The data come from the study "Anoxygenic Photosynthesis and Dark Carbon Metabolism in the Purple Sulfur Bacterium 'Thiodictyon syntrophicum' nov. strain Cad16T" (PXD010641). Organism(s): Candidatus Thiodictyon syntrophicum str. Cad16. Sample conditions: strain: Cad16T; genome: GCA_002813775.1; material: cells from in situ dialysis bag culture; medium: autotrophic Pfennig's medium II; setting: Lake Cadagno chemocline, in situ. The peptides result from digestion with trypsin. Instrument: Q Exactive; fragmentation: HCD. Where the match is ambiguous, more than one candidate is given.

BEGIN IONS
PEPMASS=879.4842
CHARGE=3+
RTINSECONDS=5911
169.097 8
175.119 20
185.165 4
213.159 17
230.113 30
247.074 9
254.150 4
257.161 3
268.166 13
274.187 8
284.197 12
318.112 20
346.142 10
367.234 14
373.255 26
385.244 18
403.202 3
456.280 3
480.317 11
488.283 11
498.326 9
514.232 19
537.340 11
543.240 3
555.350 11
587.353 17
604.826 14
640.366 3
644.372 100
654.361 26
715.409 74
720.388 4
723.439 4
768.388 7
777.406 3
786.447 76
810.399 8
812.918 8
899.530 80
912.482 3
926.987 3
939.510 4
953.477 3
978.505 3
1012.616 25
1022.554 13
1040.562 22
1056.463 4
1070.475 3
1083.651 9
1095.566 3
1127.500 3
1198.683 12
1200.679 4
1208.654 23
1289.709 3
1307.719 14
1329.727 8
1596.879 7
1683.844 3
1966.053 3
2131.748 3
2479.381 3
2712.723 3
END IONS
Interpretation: IVATLGPATDTPAVMDAIIAAGVDVVR 99%
Molecular formula: C116H198N30O37S; Monoisotopic mass: 2635.4255 Da; Share of listed intensity explained: 82%; Backbone bonds with an ion: 22 of 26; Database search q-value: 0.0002; Protein: Pyruvate kinase (THSYN_04830, A0A2K8U431); Taxon: Candidatus Thiodictyon; Observed mass: 2635.431 Da; Order not shown by the fragments: I1-V2, P7-A8, T9-D10, P12-A13
Matched peaks:
* 169.097 = internal PA
* 175.119 = y1
* 185.165 = a2
* 213.159 = b2
* 247.074 = internal MD
* 257.161 = y2-NH3
* 268.166 = internal LGP
* 274.187 = y2
* 284.197 = b3
* 318.112 = internal MDA
* 346.142 = internal VMD
* 367.234 = b4-H2O
* 373.255 = y3
* 385.244 = b4
* 480.317 = b5-H2O
* 488.283 = y4
* 498.326 = b5
* 514.232 = internal PAVMD
* 537.340 = b6-H2O
* 555.350 = b6
* 587.353 = y5
* 644.372 = y6
* 715.409 = y7
* 723.439 = b8
* 786.447 = y8
* 899.530 = y9
* 939.510 = b10
* 1012.616 = y10
* 1022.554 = b11-H2O
* 1040.562 = b11
* 1083.651 = y11
* 1198.683 = y12
* 1208.654 = b13
* 1289.709 = b14-H2O
* 1307.719 = b14
* 1329.727 = y13
* 1596.879 = y16